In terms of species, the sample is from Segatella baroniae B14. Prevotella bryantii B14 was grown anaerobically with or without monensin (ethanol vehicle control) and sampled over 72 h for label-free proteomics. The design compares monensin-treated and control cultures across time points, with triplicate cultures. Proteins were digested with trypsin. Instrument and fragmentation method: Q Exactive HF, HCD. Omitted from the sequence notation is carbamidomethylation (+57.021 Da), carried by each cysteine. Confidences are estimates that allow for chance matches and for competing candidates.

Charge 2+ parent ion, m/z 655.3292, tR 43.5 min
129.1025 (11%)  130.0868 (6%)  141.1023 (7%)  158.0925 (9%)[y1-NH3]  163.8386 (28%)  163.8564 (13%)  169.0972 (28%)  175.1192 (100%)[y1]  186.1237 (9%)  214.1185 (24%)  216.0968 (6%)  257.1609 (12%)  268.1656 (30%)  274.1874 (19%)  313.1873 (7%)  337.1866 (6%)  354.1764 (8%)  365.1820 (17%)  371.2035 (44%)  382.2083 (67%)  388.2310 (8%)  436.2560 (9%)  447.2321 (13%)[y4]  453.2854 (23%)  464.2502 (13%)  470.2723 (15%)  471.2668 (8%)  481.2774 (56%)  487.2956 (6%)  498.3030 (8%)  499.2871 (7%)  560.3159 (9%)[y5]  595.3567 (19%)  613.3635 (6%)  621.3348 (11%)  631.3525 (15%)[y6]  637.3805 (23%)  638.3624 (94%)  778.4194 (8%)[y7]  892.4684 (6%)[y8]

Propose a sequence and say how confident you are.
TTNTNFAISNAR
Match probability: 0.99
Not ruled out: none close

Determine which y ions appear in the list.
y1, y4, y5, y6, y7 and y8.

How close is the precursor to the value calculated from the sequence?
From the calculated m/z, 655.3284, an error of +1.2 ppm follows.